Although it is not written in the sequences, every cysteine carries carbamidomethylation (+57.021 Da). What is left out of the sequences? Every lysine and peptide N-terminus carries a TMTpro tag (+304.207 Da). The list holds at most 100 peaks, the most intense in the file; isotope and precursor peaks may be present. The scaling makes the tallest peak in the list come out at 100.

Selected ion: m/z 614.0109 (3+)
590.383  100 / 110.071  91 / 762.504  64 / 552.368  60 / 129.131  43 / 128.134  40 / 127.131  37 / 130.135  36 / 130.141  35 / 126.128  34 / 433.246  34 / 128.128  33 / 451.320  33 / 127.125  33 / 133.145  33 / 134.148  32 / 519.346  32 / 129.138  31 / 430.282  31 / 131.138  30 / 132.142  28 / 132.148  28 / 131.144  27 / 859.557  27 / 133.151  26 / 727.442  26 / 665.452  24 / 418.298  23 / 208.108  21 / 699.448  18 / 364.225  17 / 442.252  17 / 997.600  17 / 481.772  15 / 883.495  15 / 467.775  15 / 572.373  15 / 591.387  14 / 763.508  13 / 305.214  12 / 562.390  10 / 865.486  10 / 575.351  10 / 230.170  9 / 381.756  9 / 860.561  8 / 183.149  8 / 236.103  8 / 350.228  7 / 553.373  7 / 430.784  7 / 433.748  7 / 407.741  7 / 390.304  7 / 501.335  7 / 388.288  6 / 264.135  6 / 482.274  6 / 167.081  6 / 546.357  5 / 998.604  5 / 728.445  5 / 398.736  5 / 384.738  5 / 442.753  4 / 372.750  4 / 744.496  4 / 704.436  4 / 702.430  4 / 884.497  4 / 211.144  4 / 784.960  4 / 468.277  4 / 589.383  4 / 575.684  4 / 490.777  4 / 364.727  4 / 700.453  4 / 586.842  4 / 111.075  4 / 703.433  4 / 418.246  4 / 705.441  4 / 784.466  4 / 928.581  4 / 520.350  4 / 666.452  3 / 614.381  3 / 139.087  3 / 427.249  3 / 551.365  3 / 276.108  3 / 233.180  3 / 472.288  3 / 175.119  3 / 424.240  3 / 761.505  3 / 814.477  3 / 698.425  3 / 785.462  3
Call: ITAHSS(ph)PPLTK [firm]
Theoretical neutral mass: 1839.0152 Da
Error: -2.4 ppm
Backbone bonds with an ion: 10 of 10
Protein match: Probable JmjC domain-containing histone demethylation protein 2C (JMJD1C, Q15652)
Location: 938-948
Observed mass: 1839.011 Da
Interpreted peaks:
y1 451.320
y2 552.368
y3 665.452
y4 762.504
y4(2+) 381.756
y5 859.557
y5(2+) 430.282
b1 418.298
b2 519.346
b3 590.383
b4 727.442
b4(2+) 364.225
b5 814.477
b5(2+) 407.741
y4-H2O 744.496
y4-H2O(2+) 372.750
y6-H3PO4 928.581
b2-H2O 501.335
b3-H2O 572.373
b5-H2O(2+) 398.736
b6-H3PO4 883.495
b6-H3PO4(2+) 442.252
b7-H3PO4(2+) 490.777
a1 390.304
a3 562.390
a4 699.448
int. PL-CO 183.149
int. PL 211.144
imm. H 110.071
whole tag 305.214
tag reporter 126.128
tag reporter 127.125
tag reporter 127.131
tag reporter 128.128
tag reporter 128.134
tag reporter 129.131
tag reporter 129.138
tag reporter 130.135
tag reporter 130.141
tag reporter 131.138
tag reporter 131.144
tag reporter 132.142
tag reporter 132.148
tag reporter 133.145
tag reporter 133.151
tag reporter 134.148
imm. H 13C 111.075
b4(2+) 13C 364.727
y5(2+) 13C 430.784
b6-H3PO4(2+) 13C 442.753
b2 13C 520.350
y2 13C 553.373
b3 13C 591.387
y3 13C 666.452
a4 13C 700.453
b4 13C 728.445
y4 13C 763.508
y5 13C 860.561
b6-H3PO4 13C 884.497

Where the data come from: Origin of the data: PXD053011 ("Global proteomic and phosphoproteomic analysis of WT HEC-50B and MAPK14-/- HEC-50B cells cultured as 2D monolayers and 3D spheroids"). The sample analysed here came from Homo sapiens. Sample details: strain: HEC-50B; material: cells; time: 12 days culture; extract: phosphopeptides (Fe-NTA enrichment); mixed conditions: wild type and MAPK14 knockout, 2D monolayer and 3D spheroid; fraction: 4. The digesting enzyme was trypsin. These are HCD spectra acquired on Orbitrap Exploris 480.